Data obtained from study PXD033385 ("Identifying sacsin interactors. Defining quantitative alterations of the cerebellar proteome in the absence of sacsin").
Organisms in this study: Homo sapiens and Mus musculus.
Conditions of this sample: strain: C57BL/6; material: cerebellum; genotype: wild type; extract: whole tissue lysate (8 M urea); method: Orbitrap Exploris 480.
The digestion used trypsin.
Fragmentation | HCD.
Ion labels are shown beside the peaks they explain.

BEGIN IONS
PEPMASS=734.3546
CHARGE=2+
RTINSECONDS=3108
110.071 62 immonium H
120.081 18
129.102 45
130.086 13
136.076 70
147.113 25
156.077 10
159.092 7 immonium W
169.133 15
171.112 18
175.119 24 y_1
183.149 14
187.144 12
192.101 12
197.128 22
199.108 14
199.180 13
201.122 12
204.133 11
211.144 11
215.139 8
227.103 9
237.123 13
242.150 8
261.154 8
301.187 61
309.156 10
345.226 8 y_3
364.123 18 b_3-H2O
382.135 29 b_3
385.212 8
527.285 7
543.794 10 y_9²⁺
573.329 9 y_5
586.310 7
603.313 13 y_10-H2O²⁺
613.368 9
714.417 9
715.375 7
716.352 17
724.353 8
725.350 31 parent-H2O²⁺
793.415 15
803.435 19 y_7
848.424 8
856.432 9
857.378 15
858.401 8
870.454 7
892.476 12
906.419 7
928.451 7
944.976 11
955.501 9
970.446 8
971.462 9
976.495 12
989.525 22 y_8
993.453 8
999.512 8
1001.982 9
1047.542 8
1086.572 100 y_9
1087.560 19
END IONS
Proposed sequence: EDHPWMVVEGIR, probability 0.99
Modifications: none; Elemental formula: C65H98N18O19S; Explained intensity: 33%; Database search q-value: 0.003; Protein: Fibronectin type III and SPRY domain-containing protein 1 (Fsd1, Q7TPM6); Protein positions: 215-226; Observed mass: 1466.695 Da; Residues whose order the peaks leave open: E1-H3, M6-V7, V8-E9, G10-I11